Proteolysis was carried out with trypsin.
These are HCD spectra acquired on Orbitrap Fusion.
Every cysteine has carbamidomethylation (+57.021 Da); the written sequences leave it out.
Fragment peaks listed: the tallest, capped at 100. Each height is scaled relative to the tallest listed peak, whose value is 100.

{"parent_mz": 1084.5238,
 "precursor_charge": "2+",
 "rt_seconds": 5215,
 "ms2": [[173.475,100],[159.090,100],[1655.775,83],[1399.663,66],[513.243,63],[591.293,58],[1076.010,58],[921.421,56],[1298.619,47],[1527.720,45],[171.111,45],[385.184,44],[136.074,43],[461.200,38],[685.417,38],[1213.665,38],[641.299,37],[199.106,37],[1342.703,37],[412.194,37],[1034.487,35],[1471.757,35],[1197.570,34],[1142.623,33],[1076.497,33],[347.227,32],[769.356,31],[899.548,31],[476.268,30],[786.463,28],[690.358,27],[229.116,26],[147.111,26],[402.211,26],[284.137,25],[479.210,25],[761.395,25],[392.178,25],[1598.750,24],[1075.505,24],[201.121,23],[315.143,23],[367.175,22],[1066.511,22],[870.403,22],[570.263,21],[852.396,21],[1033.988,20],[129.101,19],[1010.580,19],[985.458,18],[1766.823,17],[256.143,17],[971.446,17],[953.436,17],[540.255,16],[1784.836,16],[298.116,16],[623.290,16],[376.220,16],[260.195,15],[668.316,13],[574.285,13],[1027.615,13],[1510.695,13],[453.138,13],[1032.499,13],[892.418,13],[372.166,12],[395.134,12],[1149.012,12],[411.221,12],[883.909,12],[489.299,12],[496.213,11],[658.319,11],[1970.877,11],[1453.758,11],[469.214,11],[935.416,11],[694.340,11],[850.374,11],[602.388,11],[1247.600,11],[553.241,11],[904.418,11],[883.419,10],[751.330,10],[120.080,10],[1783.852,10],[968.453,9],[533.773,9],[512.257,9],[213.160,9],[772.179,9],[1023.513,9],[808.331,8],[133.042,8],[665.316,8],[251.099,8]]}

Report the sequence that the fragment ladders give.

The precursor ion at m/z 1084.5238 carries charge 2+, so its neutral mass is 2167.033 Da.

Take water plus a proton (19.018) as the start and read the y series from the C-terminus:
y1 147.111: +128.093 = K
y2 260.195: +113.084 = L/I
y3 347.227: +87.032 = S
y4 476.268: +129.041 = E
y5 591.293: +115.025 = D
y6 690.358: +99.065 = V
y7 761.395: +71.037 = A
y8 921.421: +160.026 = C(+57.02)
y10 1197.570: +276.149 = maybe L/I + Y; order not shown
y11 1298.619: +101.049 = T
y12 1399.663: +101.044 = T
y13 1527.720: +128.057 = Q
y14 1598.750: +71.030 = A
y15 1655.775: +57.025 = G
y16 1783.852: +128.077 = Q
Beyond the last y ion, up to the whole peptide (MH+): 384.19 = an unresolved gap

b ladder as read from the N-terminus, with a proton (1.007) as the base:
b2 199.106: +198.099 = maybe P + T; order not shown
b3 385.184: +186.078 = W
b4 513.243: +128.059 = Q
b5 570.263: +57.020 = G
b6 641.299: +71.036 = A
b7 769.356: +128.057 = Q
b8 870.403: +101.047 = T
b9 971.446: +101.043 = T
b11 1247.600: +276.154 = maybe L/I + Y; order not shown

Partial sequence: <198.099>WQGAQTT<276.154>CAVDESLK. Leu and Ile weigh the same, so both are written L.

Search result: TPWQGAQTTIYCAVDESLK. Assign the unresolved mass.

TP accounts for the 198.099 gap (calc. 198.100).
IY accounts for the 276.154 gap (calc. 276.147).
Calculated mass 2167.026 Da; observed 2167.033 Da.

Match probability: 0.99
Peak identities: y1-H2O = 129.101, immonium C(cam) = 133.042, immonium Y = 136.074, y1 = 147.111, immonium W = 159.090, a2 = 171.111, b2 = 199.106, int(SL) = 201.121, int(PW-CO) = 256.143, y2 = 260.195, int(PW) = 284.137, int(WQ) = 315.143, y3 = 347.227, b3-H2O = 367.175, int(WQG) = 372.166, b3 = 385.184, int(YCA) = 395.134, int(PWQ) = 412.194, int(PWQG) = 469.214, y4 = 476.268, b4-NH3 = 496.213, b4 = 513.243, int(PWQGA) = 540.255, b5-NH3 = 553.241, b5 = 570.263, y5 = 591.293, b6-H2O = 623.290, b6 = 641.299, y6 = 690.358, y7 = 761.395, b7 = 769.356, b8-H2O = 852.396, b8 = 870.403, y16-H2O^2+ = 883.419, y16-NH3^2+ = 883.909, y16^2+ = 892.418, y8 = 921.421, b9-H2O = 953.436, b9 = 971.446, y17^2+ = 985.458, y18^2+ = 1033.988, y18^2+ iso1 = 1034.487, b10-H2O = 1066.511, p-H2O^2+ = 1075.505, p-NH3^2+ = 1076.010, y10 = 1197.570, b11 = 1247.600, y11 = 1298.619, y12 = 1399.663, y13-NH3 = 1510.695, y13 = 1527.720, y14 = 1598.750, y15 = 1655.775, y16-NH3 = 1766.823, y16 = 1783.852